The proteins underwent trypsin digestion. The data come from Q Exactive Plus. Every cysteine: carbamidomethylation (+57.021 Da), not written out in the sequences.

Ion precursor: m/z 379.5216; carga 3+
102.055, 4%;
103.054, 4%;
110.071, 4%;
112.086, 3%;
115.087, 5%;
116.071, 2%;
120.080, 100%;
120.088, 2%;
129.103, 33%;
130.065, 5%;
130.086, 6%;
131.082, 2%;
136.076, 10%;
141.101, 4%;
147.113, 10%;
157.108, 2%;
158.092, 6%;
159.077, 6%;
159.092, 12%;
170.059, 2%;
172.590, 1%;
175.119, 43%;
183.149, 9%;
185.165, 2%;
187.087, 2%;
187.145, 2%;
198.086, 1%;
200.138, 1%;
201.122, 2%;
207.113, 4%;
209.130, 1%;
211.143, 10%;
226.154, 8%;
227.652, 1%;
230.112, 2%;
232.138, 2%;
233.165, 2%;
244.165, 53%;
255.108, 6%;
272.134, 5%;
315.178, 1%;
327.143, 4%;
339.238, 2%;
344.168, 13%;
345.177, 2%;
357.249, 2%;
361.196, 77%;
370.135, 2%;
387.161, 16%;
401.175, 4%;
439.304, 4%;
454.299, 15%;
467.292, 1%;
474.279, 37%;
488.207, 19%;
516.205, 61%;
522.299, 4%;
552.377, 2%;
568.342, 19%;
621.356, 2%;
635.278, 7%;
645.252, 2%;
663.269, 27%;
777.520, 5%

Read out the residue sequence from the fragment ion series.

Precursor: m/z 379.5216; charge: 3+; neutral mass: 1135.543 Da.

y series, C-terminal residue first, counted from water plus a proton (19.018):
y1 175.119: +156.101 = R
y2 361.196: +186.077 = W
y3 474.279: +113.083 = L/I
y4 621.356: +147.077 = F
Last y ion to whole peptide (MH+): 515.19 = a gap, left open

Stepping through the b ions from the N-terminus, beginning from a proton (1.007):
b2 272.134: +271.127 = perhaps D + R (order unknown)
b3 387.161: +115.027 = D
b4 516.205: +129.044 = E
b5 663.269: +147.064 = F
Last b ion to MH+ minus water: 455.27 = a gap, left open

Reading, N- to C-terminus: <gap 271.127>DEFLWR (unresolved stretches are given as masses). I and L are not distinguished.

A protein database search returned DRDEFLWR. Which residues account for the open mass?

Gap 271.127 -> DR (271.128)
Its calculated mass is 1135.541 Da, and the precursor gives 1135.543.

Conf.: high
Marked peaks: 175.119 is y1+; 361.196 is y2+; 474.279 is y3+; 621.356 is y4+; 272.134 is b2+; 387.161 is b3+; 516.205 is b4+; 663.269 is b5+; 157.108 is y1-H2O+; 158.092 is y1-NH3+; 344.168 is y2-NH3+; 172.590 is y2-NH3++; 255.108 is b2-NH3+; 370.135 is b3-NH3+; 645.252 is b5-H2O+; 488.207 is a4+; 635.278 is a5+; 401.175 is internal-RDE; 102.055 is imm. E; 112.086 is imm. R-NH3; 120.080 is imm. F; 159.092 is imm. W
Apparently also in the isolation window: TGAKPLLPLPK/3 at m/z 378.91, with 147.113 is y1+; 159.077 is b2+; 230.112 is b3+; 244.165 is y2+; 357.249 is y3+; 454.299 is y4+; 568.342 is b6+; 777.520 is y7+